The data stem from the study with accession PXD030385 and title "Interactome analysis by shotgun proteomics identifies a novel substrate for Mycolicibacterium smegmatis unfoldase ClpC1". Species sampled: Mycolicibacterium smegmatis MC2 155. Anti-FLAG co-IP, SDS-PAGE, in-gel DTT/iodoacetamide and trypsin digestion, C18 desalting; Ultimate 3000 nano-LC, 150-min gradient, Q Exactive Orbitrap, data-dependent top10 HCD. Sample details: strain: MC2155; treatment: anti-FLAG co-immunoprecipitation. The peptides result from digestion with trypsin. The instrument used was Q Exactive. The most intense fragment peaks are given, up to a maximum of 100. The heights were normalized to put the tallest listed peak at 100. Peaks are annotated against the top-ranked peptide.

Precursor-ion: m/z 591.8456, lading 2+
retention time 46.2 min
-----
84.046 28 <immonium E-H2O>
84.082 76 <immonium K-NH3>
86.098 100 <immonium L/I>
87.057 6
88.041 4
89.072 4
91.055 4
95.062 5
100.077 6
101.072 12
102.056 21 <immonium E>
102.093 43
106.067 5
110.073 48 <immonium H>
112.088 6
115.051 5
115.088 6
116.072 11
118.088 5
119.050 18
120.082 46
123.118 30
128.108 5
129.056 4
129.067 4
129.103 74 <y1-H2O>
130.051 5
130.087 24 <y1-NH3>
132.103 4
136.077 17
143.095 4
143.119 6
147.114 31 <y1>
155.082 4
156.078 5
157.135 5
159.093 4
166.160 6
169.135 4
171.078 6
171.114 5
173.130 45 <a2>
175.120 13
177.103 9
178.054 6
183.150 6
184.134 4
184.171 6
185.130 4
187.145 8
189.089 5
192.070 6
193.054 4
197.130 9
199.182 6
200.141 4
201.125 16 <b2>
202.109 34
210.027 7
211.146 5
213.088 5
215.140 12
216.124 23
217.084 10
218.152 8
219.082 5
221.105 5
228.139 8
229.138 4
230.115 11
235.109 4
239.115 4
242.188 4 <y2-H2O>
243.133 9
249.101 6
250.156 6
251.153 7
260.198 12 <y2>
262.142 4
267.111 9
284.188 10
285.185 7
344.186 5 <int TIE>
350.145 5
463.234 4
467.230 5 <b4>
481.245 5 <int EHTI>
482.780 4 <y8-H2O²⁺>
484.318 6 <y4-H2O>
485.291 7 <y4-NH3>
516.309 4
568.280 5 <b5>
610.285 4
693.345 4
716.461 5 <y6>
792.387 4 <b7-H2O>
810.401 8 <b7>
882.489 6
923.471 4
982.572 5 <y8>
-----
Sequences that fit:
1. TVEHTIEILK, probability 0.75
Precursor neutral mass: 1181.677 Da